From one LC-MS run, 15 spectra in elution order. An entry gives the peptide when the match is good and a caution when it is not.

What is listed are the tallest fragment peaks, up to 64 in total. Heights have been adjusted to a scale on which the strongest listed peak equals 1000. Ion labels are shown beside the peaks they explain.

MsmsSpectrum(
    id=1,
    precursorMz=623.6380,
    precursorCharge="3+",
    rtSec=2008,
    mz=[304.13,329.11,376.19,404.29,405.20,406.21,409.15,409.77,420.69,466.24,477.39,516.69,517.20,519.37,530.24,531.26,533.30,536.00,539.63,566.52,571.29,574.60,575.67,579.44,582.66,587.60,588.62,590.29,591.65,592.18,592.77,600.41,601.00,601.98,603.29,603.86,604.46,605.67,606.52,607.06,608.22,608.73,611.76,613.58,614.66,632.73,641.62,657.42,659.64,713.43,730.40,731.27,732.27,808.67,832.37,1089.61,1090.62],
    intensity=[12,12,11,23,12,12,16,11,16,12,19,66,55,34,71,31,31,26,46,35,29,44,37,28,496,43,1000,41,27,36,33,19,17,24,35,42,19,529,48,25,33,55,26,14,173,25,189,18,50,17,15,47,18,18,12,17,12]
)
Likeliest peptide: none found

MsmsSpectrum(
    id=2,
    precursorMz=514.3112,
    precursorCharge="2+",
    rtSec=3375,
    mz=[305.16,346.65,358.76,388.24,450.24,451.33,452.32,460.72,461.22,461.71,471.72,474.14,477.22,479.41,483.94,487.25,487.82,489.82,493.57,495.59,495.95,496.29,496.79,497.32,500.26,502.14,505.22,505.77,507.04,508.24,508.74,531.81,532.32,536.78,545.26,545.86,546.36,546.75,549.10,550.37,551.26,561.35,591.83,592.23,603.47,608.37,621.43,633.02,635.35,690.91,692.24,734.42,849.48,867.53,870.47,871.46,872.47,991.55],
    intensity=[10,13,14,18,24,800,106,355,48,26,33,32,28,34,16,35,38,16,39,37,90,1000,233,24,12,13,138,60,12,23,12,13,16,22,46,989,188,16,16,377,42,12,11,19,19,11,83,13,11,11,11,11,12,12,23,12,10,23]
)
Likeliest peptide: no reliable match

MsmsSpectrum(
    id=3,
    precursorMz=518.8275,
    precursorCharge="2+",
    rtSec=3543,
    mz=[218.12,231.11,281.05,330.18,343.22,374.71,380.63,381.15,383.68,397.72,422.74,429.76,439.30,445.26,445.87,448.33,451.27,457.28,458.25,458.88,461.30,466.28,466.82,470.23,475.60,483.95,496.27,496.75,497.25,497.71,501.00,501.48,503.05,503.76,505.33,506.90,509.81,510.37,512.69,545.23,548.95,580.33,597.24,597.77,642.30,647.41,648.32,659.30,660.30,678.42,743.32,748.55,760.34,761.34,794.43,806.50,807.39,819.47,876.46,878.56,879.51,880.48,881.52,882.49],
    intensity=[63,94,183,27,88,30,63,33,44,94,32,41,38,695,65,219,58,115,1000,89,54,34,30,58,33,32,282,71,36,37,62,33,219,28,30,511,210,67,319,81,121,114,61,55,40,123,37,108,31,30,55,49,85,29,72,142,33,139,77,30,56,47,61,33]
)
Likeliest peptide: no confident match

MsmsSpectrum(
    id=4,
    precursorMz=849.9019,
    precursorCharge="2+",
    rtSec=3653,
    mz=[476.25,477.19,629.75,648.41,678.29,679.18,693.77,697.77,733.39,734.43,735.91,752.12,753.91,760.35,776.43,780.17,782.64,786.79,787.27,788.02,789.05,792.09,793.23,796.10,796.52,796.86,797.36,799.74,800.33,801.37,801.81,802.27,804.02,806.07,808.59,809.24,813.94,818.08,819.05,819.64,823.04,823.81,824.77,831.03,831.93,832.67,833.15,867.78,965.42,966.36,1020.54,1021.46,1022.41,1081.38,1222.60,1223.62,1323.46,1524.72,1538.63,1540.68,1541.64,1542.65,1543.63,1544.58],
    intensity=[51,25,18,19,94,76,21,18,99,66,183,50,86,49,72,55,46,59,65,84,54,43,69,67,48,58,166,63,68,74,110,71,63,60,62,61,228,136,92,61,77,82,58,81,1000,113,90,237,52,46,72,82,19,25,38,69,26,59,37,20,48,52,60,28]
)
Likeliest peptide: no reliable match

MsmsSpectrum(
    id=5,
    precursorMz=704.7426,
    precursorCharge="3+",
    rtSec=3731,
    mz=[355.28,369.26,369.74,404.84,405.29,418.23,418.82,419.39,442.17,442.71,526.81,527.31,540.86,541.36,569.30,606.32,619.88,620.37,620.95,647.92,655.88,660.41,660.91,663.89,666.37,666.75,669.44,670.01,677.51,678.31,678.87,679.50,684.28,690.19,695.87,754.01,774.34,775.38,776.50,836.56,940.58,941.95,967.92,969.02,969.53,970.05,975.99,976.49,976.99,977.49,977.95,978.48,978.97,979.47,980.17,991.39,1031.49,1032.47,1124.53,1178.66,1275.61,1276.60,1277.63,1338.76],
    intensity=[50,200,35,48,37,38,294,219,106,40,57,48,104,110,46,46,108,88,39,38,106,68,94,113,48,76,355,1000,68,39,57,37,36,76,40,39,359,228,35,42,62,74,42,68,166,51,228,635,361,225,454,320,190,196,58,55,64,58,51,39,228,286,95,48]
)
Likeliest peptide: not identified

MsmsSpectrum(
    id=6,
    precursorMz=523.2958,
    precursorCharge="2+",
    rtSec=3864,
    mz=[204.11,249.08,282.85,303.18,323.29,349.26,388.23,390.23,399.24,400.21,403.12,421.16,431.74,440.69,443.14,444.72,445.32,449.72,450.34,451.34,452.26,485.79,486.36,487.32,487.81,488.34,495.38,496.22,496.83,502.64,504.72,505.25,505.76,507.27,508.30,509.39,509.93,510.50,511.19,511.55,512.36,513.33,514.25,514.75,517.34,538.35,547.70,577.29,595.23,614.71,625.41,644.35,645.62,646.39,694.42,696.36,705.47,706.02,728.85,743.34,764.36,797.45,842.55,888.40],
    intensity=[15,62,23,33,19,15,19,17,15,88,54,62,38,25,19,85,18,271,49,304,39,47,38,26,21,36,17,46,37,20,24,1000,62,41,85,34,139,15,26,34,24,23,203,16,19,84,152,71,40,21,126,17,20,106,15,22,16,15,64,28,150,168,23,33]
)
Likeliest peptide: none found

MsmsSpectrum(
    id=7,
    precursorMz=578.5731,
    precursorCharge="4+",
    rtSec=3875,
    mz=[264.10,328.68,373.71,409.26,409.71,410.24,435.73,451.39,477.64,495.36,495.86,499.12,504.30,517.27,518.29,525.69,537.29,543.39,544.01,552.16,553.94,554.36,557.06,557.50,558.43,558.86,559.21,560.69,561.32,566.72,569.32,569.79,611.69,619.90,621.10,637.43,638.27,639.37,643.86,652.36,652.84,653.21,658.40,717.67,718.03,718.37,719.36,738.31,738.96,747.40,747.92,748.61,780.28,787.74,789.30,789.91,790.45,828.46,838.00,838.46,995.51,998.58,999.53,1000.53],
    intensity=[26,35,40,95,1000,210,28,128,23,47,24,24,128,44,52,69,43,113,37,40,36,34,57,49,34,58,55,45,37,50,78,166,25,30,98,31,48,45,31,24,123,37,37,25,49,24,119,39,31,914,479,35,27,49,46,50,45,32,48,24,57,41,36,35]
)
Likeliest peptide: not identified

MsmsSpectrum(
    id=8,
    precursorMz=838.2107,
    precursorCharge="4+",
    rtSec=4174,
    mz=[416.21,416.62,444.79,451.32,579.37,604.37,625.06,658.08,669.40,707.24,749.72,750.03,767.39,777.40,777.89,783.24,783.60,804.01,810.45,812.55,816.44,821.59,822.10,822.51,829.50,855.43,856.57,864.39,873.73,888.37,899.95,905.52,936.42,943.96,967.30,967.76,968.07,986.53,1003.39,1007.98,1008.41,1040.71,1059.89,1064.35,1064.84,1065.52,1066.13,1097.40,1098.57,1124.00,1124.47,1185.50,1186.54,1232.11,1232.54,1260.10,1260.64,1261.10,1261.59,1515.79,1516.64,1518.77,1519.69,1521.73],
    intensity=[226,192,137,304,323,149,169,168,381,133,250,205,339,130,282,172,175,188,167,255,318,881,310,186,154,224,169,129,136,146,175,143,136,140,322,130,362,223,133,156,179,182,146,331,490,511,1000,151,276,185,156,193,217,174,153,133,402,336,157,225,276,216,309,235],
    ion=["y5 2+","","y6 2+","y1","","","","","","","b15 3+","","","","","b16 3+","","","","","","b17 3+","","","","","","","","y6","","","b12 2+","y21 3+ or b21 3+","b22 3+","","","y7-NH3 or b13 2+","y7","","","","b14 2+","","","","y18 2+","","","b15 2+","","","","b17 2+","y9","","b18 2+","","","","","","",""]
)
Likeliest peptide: [+304.2071]-SEHK[+304.2071]ENGTPALVVFQTDGPPDAK[+304.2071]
Chance of being right: 65%
Lower-ranked matches: -

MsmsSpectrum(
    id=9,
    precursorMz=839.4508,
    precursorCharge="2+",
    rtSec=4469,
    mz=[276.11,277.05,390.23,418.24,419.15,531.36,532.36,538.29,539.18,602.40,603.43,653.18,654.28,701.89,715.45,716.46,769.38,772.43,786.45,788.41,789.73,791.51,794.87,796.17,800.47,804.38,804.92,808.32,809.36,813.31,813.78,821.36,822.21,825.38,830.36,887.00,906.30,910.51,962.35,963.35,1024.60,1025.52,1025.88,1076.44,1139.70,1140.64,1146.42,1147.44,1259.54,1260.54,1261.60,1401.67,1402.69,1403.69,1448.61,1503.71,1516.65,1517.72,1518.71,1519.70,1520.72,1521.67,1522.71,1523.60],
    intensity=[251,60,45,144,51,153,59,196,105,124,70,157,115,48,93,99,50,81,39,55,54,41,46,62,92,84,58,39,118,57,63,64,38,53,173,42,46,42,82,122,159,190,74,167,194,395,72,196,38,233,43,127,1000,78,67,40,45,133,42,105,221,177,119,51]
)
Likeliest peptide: unknown

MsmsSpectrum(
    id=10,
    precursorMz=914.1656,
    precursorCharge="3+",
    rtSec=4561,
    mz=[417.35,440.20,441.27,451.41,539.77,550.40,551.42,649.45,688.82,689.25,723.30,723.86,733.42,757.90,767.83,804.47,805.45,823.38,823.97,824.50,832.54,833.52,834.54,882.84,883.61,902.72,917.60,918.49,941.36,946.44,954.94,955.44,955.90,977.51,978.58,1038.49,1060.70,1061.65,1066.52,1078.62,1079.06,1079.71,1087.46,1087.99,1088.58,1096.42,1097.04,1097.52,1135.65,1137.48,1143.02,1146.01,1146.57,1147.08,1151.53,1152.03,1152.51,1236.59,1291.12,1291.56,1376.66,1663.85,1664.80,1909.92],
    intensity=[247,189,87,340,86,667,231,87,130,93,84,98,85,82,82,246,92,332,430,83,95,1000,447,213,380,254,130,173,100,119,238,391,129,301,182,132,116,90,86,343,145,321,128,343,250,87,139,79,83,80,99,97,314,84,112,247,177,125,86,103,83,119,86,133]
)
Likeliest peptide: no confident match

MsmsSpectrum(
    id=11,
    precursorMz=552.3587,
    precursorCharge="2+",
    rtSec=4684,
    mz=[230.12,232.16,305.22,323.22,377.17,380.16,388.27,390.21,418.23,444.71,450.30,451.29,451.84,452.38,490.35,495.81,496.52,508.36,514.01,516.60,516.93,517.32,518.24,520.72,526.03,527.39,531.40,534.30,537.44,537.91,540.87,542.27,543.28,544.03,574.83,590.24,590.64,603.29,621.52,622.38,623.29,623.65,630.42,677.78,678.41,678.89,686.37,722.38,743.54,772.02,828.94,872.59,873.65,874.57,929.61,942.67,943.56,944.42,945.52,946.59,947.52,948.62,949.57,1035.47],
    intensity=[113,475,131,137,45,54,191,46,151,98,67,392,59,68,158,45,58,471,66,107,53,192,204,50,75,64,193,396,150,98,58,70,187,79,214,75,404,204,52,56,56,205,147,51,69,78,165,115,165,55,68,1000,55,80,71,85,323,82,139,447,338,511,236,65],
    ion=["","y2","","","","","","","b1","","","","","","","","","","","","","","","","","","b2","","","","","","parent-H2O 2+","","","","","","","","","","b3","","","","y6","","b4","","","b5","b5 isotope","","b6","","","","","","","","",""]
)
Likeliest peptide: [+304.2071]-LLVLEGR
Chance of being right: 75%
Lower-ranked matches: -

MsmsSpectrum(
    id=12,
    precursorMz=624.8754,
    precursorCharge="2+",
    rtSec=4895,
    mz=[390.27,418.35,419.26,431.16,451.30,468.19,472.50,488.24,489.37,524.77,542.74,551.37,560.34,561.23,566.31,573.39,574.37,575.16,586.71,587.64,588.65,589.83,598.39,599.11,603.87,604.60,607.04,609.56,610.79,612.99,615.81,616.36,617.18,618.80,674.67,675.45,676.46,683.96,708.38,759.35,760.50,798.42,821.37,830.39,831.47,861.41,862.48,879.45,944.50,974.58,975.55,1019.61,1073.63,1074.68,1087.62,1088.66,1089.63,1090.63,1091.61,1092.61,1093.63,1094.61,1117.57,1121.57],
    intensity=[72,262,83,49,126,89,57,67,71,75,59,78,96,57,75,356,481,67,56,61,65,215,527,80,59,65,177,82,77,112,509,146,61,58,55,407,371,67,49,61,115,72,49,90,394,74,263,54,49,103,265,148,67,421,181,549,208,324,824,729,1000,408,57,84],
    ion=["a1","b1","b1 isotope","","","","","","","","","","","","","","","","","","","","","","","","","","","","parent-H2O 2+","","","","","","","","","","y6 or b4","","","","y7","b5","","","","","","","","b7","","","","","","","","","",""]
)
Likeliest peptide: [+304.2071]-LADRTGRR
Chance of being right: 55%
Lower-ranked matches: [+304.2071]-LAGEWLVR at M+1 (confidence 20%)
Another sequence also explains some of the peaks.

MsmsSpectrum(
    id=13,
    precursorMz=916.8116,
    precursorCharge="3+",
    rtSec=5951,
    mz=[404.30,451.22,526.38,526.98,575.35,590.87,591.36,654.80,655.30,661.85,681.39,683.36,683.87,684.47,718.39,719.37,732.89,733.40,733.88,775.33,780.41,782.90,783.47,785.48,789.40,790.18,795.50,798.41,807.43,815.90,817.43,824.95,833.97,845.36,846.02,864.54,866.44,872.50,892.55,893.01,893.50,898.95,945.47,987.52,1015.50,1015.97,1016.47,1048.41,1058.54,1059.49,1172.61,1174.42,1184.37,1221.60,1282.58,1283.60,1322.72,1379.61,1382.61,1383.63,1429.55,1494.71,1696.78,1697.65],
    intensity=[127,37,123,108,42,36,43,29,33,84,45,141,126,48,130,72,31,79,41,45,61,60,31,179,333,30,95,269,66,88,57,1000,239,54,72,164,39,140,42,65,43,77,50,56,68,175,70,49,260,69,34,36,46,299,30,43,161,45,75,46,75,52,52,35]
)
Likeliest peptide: unassigned

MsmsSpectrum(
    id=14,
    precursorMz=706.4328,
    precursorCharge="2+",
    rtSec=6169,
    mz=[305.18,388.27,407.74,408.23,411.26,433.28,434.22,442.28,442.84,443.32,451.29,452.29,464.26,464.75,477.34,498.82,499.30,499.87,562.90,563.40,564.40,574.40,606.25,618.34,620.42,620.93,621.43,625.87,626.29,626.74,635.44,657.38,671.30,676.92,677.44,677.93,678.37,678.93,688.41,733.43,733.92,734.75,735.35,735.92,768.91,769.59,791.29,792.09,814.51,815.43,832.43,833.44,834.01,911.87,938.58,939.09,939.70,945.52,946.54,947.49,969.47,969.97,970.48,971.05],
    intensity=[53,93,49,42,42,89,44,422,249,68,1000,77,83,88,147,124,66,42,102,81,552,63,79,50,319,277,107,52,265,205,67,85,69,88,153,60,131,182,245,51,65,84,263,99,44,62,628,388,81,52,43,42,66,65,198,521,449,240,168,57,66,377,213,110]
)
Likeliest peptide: none found

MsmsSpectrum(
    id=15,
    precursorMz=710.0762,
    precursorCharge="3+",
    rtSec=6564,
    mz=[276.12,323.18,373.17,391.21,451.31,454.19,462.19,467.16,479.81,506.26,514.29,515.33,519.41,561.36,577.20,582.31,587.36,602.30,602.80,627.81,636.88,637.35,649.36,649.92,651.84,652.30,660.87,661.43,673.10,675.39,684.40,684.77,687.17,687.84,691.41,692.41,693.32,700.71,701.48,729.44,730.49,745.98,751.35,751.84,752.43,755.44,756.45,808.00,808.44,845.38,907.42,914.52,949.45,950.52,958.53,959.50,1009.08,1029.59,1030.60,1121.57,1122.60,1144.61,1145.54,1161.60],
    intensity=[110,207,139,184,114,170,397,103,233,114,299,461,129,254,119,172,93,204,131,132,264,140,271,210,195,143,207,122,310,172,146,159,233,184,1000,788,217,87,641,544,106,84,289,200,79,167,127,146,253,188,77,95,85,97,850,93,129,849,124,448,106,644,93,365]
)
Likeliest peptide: none found

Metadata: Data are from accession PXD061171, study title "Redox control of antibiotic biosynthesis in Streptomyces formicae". Derived from Streptomyces formicae. Sample details: material: whole-cell biomass; medium: SFM agar; time: 5 days growth. The protein sample was treated with trypsin for digestion. MS2 spectra: CID, acquired on Orbitrap Eclipse. Fragment m/z values are accurate only to about 0.5.